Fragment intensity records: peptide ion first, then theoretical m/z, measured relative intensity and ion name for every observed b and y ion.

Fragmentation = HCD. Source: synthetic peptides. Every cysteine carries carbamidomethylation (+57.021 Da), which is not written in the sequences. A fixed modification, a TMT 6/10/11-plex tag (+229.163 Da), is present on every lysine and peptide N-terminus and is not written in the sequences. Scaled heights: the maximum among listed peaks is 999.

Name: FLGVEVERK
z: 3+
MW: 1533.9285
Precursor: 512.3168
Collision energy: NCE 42
m/z (Th)	abundance	Ion
266.692	330	y2++
331.213	50	y3++
376.276	719	y1
377.239	519	b1
380.748	559	y4++
445.269	30	y5++
490.323	260	b2
494.803	50	y6++
523.314	240	y7++
532.377	50	y2
547.344	999	b3
579.856	420	y8++
646.413	559	b4
661.419	40	y3
760.488	50	y4
775.455	609	b5
874.524	80	b6
889.530	80	y5
1003.566	80	b7
1045.620	130	y7
1158.704	50	y8

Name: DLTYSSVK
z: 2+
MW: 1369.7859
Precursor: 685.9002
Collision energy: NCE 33
m/z (Th)	abundance	Ion
345.197	999	b1
376.276	809	y1
458.281	470	b2
475.344	160	y2
559.329	420	b3
562.376	250	y3
649.408	350	y4
722.392	150	b4
809.424	110	b5
812.472	210	y5
896.456	100	b6
913.519	200	y6
995.525	90	b7
1026.603	140	y7

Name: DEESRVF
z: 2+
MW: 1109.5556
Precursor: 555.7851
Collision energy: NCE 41
m/z (Th)	abundance	Ion
166.086	240	y1
265.155	120	y2
345.197	490	b1
421.256	50	y3
423.711	579	b5++
473.246	80	b6++
474.240	709	b2
508.288	589	y4
603.282	999	b3
637.330	160	y5
690.314	450	b4
766.373	519	y6

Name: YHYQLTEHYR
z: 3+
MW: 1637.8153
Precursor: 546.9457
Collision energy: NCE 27
m/z (Th)	abundance	Ion
175.119	67	y1
265.650	67	b2++
347.182	200	b3++
353.169	67	y5++
411.211	999	b4++
467.753	266	b5++
473.741	67	y7++
475.241	200	y3
530.292	599	b2
555.272	266	y8++
604.284	200	y4
693.356	200	b3
705.331	466	y5
818.416	466	y6
946.474	133	y7

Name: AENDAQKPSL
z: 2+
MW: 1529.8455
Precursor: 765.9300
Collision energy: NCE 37
m/z (Th)	abundance	Ion
219.134	20	y2
301.207	230	b1
316.187	110	y3
430.250	240	b2
544.293	110	b3
608.340	999	b7++
656.867	60	b8++
659.320	689	b4
673.445	250	y4
700.383	160	b9++
730.357	170	b5
801.503	70	y5
858.415	310	b6
872.540	320	y6
987.567	50	y7
1101.610	70	y8
1215.673	40	b7
1230.653	60	y9